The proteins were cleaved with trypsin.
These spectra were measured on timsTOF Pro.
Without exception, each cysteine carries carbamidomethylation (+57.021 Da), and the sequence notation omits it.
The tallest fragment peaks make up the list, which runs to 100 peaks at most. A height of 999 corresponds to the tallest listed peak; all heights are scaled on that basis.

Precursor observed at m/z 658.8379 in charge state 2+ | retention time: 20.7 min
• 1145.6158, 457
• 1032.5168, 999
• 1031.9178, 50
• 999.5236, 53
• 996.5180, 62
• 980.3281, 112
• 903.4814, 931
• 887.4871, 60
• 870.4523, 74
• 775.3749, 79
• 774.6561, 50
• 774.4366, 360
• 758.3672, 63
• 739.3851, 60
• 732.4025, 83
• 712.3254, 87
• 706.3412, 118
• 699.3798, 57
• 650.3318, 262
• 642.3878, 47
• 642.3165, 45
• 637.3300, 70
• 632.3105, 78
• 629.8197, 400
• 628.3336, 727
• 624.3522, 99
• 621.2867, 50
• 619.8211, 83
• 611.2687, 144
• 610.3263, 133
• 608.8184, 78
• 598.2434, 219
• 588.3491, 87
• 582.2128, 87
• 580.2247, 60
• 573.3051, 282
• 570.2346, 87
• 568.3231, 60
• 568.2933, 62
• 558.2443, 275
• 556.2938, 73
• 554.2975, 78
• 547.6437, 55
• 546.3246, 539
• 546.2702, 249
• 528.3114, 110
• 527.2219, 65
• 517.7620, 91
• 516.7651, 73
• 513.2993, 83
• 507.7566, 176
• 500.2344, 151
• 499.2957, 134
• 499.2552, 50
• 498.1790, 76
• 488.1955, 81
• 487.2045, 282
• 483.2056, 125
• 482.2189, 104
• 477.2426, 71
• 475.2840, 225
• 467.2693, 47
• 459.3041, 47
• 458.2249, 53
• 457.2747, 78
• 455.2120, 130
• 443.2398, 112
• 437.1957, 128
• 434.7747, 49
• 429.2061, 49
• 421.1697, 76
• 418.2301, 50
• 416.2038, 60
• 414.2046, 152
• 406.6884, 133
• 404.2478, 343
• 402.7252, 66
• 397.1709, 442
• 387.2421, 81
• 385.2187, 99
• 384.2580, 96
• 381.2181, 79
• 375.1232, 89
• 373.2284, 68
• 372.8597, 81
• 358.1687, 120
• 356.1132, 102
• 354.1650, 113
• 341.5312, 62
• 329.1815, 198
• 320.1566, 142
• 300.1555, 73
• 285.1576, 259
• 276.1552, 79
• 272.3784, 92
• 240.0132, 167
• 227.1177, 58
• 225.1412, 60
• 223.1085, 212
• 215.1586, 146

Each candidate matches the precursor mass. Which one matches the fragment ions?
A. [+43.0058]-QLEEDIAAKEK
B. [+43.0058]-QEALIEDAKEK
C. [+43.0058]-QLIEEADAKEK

The answer is A. Series b and y, matched ions: 12 for A, 5 for B and 8 for C.

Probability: 90%
Assigned peaks: 276.1552 is y_2, 285.1576 is b_2, 300.1555 is int DIA, 329.1815 is int AKE, 384.2580 is int IAAK, 397.1709 is b_3-NH3, 404.2478 is y_3, 414.2046 is b_3, 443.2398 is y_8-H2O(2+), 457.2747 is y_4-H2O, 475.2840 is y_4, 487.2045 is int LEED, 507.7566 is y_9-H2O(2+), 516.7651 is y_9(2+), 528.3114 is y_5-H2O, 546.3246 is y_5, 573.3051 is y_10(2+), 642.3878 is y_6-NH3, 650.3318 is parent-NH3(2+), 774.4366 is y_7, 903.4814 is y_8, 1032.5168 is y_9, 1145.6158 is y_10